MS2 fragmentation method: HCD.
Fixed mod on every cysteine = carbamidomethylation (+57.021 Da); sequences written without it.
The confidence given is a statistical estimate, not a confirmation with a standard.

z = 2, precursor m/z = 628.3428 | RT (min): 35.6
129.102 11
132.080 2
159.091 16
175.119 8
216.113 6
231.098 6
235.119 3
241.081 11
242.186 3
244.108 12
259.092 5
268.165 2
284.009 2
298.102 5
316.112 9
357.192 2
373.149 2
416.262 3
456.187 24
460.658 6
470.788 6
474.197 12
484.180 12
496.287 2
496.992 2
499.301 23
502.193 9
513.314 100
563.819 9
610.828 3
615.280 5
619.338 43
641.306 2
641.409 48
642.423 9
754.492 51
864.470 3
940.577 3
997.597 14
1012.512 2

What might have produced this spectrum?
EEGWLKPAVAR
Estimated confidence: almost certain, 99%

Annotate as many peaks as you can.
175.119 = y1 +R | 416.262 = y4 +AVA | 513.314 = y5 +P | 641.409 = y6 +K | 754.492 = y7 +L | 940.577 = y8 +W | 470.788 = y8²⁺ | 997.597 = y9 +G | 499.301 = y9²⁺ | 563.819 = y10²⁺ +E | 259.092 = b2 +EE | 316.112 = b3 +G | 502.193 = b4 +W | 615.280 = b5 +L | 496.287 = y5-NH3 | 241.081 = b2-H2O | 298.102 = b3-H2O | 484.180 = b4-H2O | 231.098 = a2 | 474.197 = a4 | 619.338 = parent-H2O²⁺ | 216.113 = int(GW-CO) | 242.186 = int(LK) | 244.108 = int(GW) | 268.165 = int(PAV) | 357.192 = int(GWL) | 373.149 = int(EGW) | 159.091 = immonium W

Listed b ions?
b2, b3, b4 and b5.

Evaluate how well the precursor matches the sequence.
Computed m/z 628.3433, giving -0.8 ppm error.